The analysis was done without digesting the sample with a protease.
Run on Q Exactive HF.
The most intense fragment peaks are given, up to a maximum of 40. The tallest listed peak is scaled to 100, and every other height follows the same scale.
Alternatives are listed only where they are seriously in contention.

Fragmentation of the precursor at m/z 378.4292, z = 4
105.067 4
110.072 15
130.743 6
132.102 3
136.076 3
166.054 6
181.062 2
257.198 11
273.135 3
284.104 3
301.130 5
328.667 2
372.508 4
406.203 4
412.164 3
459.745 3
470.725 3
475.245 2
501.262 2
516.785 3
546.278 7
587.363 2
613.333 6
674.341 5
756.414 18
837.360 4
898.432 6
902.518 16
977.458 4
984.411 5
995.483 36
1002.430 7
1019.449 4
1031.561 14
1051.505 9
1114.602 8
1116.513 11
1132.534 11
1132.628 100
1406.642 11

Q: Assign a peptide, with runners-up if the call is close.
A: SQYHPSHQAHRY - 0.99

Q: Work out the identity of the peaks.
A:
| m/z | ion |
|---|---|
| 110.072 | imm H |
| 136.076 | imm Y |
| 406.203 | y6^2+ |
| 475.245 | y3 |
| 546.278 | y4 |
| 674.341 | y5 |
| 837.360 | b7 |
| 898.432 | y7 |
| 977.458 | y8-H2O |
| 995.483 | y8 |
| 1019.449 | b9-NH3 |
| 1132.534 | y9 |
| 1406.642 | y11-NH3 |

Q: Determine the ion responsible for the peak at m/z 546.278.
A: At m/z 546.278: y4, corresponding to the last 4 residues (AHRY), charge 1+.